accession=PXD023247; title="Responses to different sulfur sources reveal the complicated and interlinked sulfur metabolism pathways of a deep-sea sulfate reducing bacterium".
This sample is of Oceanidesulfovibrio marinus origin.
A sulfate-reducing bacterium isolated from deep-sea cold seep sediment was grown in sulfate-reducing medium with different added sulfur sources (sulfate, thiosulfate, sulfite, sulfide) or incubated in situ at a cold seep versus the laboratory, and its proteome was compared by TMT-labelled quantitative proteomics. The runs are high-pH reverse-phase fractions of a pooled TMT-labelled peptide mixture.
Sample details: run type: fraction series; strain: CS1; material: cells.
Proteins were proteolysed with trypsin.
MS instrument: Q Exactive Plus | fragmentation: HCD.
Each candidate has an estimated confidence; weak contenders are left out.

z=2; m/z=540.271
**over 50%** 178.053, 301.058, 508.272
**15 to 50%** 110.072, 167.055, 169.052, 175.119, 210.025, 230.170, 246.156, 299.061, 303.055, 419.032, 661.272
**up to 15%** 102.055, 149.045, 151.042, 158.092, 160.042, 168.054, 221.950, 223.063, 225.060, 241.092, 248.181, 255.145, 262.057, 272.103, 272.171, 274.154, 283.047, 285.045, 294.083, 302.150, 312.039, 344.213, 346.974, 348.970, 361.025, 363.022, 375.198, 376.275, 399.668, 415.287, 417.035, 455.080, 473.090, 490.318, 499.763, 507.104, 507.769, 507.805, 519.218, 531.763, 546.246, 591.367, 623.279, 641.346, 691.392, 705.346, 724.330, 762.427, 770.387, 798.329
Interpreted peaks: 175.12: y1; 246.16: y2; 375.20: y3; 344.21: b1; 705.35: b4; 158.09: y1-NH3; 641.35: b4-CH4SO; 770.39: b5-CH4SO; 415.29: a2; 508.27: parent-CH4SO++; 531.76: parent-NH3++; 102.06: immonium E; 230.17: tag ion
Best match: [TMT6plex]-NVM[Oxidation]DEAR
Estimated probability: 55%